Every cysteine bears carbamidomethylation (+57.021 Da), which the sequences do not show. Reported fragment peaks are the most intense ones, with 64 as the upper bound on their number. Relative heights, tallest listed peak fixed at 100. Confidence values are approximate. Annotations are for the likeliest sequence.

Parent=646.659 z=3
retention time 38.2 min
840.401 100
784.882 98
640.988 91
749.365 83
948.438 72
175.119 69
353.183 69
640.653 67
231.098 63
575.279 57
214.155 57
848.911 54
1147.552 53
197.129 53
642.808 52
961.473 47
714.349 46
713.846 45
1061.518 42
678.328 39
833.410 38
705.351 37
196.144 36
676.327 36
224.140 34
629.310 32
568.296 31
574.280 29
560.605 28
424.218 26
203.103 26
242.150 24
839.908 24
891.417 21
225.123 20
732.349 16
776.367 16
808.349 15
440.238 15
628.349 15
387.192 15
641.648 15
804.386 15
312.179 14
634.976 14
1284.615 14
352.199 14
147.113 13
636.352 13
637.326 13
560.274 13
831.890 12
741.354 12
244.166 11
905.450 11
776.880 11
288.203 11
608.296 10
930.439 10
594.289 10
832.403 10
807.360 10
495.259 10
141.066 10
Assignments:
175.119	y(1)+
214.155	a(2)+
224.140	b(2)-H2O+
225.123	b(2)-NH3+
242.150	b(2)+
312.179	y(2)+
352.199	b(3)-H2O+
353.183	y(5)++
424.218	b(4)-NH3+
440.238	y(3)+
495.259	b(5)-NH3+
568.296	y(4)+
574.280	y(8)++
636.352	b(7)-H2O+
637.326	b(7)-NH3+
640.653	precursor-H2O+++
640.988	precursor-NH3+++
642.808	y(9)++
678.328	y(10)++
705.351	y(5)+
713.846	y(11)++
714.349	y(11)++ 13C
741.354	b(13)-NH3++
749.365	y(12)++
776.367	y(13)-NH3++
784.882	y(13)++
833.410	y(6)+
840.401	y(14)-NH3++
848.911	y(14)++
905.450	y(15)++
961.473	y(7)+
1147.552	y(8)+
1284.615	y(9)+
ID: QLQAAAAHWQQHQQHR
Match probability: 99%
Alternatives: nothing close
Organism: Homo sapiens
Measured neutral mass: 1936.955 Da
Stretches of unproven order: none

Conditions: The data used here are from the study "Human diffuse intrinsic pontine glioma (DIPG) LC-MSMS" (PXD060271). The sample comes from Homo sapiens. Recorded for this sample: material: cells; extract: anti-Flag immunoprecipitation. enzyme=trypsin. Measured on Q Exactive HF (HCD).